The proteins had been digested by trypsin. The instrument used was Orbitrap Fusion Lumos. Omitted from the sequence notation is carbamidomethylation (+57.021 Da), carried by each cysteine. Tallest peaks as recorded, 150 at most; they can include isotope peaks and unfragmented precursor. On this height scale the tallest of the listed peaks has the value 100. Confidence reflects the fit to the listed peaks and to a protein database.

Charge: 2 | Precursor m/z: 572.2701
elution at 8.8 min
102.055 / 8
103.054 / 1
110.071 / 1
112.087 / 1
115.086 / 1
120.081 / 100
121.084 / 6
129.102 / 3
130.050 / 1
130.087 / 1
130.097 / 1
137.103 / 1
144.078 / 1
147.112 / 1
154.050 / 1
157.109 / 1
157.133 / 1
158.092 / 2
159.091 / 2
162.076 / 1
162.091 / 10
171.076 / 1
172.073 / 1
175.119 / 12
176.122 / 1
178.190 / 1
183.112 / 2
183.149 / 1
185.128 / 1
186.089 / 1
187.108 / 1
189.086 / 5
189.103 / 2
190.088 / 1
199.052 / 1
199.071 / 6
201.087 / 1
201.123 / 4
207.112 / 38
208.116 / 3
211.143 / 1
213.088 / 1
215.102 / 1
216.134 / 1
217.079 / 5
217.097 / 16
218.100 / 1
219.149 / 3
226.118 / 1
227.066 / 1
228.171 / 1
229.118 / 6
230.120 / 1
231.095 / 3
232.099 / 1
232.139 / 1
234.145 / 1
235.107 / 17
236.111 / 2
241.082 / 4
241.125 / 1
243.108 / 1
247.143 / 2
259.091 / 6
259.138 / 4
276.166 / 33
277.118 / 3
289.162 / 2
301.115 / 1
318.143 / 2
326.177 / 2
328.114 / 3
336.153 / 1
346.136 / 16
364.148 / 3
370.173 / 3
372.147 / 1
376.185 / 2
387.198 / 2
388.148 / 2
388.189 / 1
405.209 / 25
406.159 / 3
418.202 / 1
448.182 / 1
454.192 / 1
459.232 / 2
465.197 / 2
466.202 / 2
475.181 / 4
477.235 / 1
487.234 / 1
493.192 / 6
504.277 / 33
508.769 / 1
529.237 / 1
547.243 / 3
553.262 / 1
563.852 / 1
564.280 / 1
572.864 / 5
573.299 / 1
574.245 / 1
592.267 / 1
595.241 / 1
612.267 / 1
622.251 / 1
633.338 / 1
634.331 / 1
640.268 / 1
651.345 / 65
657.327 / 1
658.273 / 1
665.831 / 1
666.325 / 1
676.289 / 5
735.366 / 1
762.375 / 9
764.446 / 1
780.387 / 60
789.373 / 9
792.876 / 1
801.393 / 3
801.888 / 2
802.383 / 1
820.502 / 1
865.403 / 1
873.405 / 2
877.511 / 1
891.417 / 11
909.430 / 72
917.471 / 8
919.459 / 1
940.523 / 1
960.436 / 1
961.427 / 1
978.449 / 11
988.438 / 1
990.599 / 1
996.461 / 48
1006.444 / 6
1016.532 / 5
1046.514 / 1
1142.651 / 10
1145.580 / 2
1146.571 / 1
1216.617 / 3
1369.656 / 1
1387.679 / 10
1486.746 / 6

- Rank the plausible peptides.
  FSEEFVETR
Match confidence: high, 99%

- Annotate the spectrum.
  102.055 (imm(E)) | 112.087 (imm(R-NH3)) | 120.081 (imm(F)) | 121.084 (imm(F) iso1) | 157.109 (y1-H2O+) | 158.092 (y1-NH3+) | 175.119 (y1+) | 176.122 (y1+ iso1) | 201.123 (VE-CO internal) | 207.112 (a2+) | 208.116 (a2+ iso1) | 213.088 (ET-H2O internal) | 217.097 (b2-H2O+) | 218.100 (b2-H2O+ iso1) | 219.149 (FV-CO internal) | 229.118 (VE internal) | 230.120 (VE internal iso1) | 231.095 (ET internal) | 232.099 (ET internal iso1) | 235.107 (b2+) | 236.111 (b2+ iso1) | 241.082 (EE-H2O internal) | 247.143 (FV internal) | 259.091 (EE internal) | 259.138 (y2-NH3+) | 276.166 (y2+) | 277.118 (EF internal) | 326.177 (y5++) | 336.153 (a3+) | 346.136 (b3-H2O+) | 364.148 (b3+) | 376.185 (EFV internal) | 387.198 (y3-H2O+) | 388.148 (EEF-H2O internal) | 405.209 (y3+) | 406.159 (EEF internal) | 465.197 (a4+) | 475.181 (b4-H2O+) | 477.235 (FVET internal) | 493.192 (b4+) | 504.277 (y4+) | 622.251 (b5-H2O+) | 633.338 (y5-H2O+) | 651.345 (y5+) | 762.375 (y6-H2O+) | 780.387 (y6+) | 891.417 (y7-H2O+) | 909.430 (y7+) | 978.449 (y8-H2O+) | 996.461 (y8+)

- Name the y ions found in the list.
  y1, y2, y3, y4, y5, y6, y7 and y8.

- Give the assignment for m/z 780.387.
  The peak at m/z 780.387 is assigned to y6+, which represents the last 6 residues (EFVETR), charge 1+.

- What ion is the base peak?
  m/z: 120.081 | Ion: imm(F) | Description: the immonium ion of phenylalanine